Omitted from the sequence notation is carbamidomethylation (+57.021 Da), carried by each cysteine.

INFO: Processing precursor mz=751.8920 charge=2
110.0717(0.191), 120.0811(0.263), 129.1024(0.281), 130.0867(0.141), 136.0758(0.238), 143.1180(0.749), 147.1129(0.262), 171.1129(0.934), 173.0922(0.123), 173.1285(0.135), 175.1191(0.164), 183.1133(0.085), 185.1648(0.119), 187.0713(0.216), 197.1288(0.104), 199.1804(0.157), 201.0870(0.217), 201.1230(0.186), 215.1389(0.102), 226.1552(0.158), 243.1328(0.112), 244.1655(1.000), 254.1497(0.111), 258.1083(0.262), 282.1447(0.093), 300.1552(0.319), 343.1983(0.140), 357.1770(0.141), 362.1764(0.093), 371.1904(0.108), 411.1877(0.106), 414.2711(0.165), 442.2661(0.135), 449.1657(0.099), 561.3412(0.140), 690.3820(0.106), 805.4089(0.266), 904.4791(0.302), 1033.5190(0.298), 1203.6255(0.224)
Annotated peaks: 244.1655 [y2]; 171.1129 [b2]; 143.1180 [a2]; 300.1552 [b3]; 904.4791 [y8]; 1033.5190 [y9]; 129.1024 [y1-18]; 805.4089 [y7]; 120.0811 [immonium F]; 258.1083 [internal AEG]; 147.1129 [y1]; 1203.6255 [y11]; 201.0870 [internal AE]; 187.0713 [internal EG]; 414.2711 [y4]; 226.1552 [y2-18]; 357.1770 [b4]; 130.0867 [y1-17]; 561.3412 [y5]; 173.0922 [internal AE-28]; 243.1328 [internal LE]; 371.1904 [internal AEGL]; 690.3820 [y6]; 215.1389 [internal LE-28]; 449.1657 [internal DEFG]; 282.1447 [b3-18]
Top candidate: VAEGLEVDEFGLPK (99%)
Modifications: none | Calculated mass: 1501.7664 Da | Precursor mass error: +2.0 ppm | Share of listed intensity explained: 78% | Cleavages seen: 11 of 13 | From protein: Charged multivesicular body protein 5 (vps-60, O16458) | Measured neutral mass: 1501.769 Da | Order not fixed by the main ion series: V1-A2, G11-L12

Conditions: Organisms in this study: Caenorhabditis elegans and Homo sapiens. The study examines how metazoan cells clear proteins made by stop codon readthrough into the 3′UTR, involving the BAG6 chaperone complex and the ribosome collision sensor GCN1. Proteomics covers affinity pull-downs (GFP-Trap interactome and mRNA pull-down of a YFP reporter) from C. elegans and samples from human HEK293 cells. Proteins were proteolysed with trypsin. MS2 spectra: HCD, acquired on Q Exactive HF.